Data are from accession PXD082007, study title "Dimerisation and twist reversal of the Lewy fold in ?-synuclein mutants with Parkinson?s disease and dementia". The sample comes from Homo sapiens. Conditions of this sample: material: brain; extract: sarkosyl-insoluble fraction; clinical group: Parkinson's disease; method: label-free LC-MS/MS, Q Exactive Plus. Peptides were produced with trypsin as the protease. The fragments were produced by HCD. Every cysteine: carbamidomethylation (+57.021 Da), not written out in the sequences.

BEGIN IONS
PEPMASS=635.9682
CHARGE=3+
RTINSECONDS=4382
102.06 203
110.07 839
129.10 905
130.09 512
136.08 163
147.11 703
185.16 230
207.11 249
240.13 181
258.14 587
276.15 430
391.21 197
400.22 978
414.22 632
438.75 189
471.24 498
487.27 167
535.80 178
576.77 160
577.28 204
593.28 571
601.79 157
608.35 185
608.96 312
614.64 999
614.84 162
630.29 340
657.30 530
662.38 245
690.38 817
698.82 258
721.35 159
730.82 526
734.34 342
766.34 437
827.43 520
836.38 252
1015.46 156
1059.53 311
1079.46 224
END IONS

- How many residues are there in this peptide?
  It has 15 residues.

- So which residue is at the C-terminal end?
  K, that is, lysine.

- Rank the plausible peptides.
  SFRWLHNEDQM[Oxidation]AVEK (99%)

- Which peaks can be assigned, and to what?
  y1 147.11
y2 276.15
y6 721.35
y7 836.38
y9 1079.46
b3 391.21
b4 577.28
b5 690.38
b6 827.43
b6++ 414.22
b7++ 471.24
b9++ 593.28
b11++ 730.82
b12++ 766.34
y1-H2O 129.10
y1-NH3 130.09
y2-H2O 258.14
a2 207.11
a5 662.38
precursor-CH4SO+++ 614.64
precursor-NH3+++ 630.29
imm E 102.06
imm H 110.07

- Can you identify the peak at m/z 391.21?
  That's b3 at m/z 391.21, in other words the first 3 residues (SFR), charge 1+.